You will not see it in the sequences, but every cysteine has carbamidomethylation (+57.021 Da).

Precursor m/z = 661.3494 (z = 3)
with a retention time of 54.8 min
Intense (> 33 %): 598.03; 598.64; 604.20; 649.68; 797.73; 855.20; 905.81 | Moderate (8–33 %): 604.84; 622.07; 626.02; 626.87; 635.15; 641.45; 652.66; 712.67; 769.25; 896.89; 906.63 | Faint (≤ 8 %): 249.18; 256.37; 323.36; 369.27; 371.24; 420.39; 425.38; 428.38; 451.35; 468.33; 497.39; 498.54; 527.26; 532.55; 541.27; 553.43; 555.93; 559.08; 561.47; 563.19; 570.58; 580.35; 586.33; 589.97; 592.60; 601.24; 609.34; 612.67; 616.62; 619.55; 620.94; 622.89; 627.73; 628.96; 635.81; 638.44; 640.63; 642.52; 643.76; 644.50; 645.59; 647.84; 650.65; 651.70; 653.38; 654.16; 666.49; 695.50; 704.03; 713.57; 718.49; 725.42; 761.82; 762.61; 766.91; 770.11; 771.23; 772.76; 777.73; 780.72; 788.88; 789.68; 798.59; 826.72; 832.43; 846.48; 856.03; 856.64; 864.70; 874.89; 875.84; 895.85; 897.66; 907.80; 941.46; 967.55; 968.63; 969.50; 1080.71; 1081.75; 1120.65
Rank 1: TATN[+0.9840]GLVTLDNTNLQIHR 0.90
PTMs: deamidation on N4; Monoisotopic mass: 1981.0229 Da; Bonds covered: 8 of 17; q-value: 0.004; Source protein: HECT domain E3 ubiquitin protein ligase 4 (Hectd4, E9Q2E4); Residues: 2840-2857; Species: Mus musculus; Order not fixed by the main ion series: T1-A2, V7-T8, D10-L14, Q15-R18
Fragment assignments: b6-H2O 541.27, y4 553.43, y9++ 555.93, y16+++ 604.20, y10++ 612.67, b7-NH3 641.45, b7-NH3 M+1 642.52, b13-H2O++ 649.68, y12++ 712.67, y13++ 769.25, y14++ 797.73, y15++ 855.20, y16-H2O++ or y16-NH3++ 896.89, y16++ 905.81

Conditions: The sample analysed here came from Mus musculus. Experimental condition: run type: fraction series; material: brain; extract: whole proteome, in-gel tryptic digest; fraction: 1. The digest was prepared with trypsin. The measurements used LTQ Orbitrap as the mass spectrometer and CID for fragmentation. Low-resolution MS/MS; allow 0.5 m/z on fragment masses.